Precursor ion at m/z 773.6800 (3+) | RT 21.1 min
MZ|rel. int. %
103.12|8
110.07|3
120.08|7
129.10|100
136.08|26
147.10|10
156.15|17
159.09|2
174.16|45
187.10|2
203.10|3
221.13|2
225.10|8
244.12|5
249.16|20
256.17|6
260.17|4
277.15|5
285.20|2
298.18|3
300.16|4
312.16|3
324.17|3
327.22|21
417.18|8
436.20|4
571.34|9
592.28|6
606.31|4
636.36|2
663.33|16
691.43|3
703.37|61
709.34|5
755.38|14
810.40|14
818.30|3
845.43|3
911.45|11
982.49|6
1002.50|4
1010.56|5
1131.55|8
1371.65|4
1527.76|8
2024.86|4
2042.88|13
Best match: YLGDADKSEDGGEATFGGIDSSK [highly likely, 90%]
Chemical formula: C97H147N25O41
Theoretical neutral mass: 2318.0186 Da
Mass error: -0.2 ppm
Share of listed intensity explained: 44%
Cleavage: one end was not made by the enzyme
Order not shown by the fragments: Y1-L2, G3-E13, G18-I19, D20-K23
Assignments:
ion	m/z
immonium F	120.08
y1-18	129.10
immonium Y	136.08
a2	249.16
b2	277.15
y4	436.20
y6	606.31
y7	663.33
y8	810.40
y9	911.45
y10	982.49
y21-18	2024.86
y21	2042.88

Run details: Protein digestion was performed with trypsin.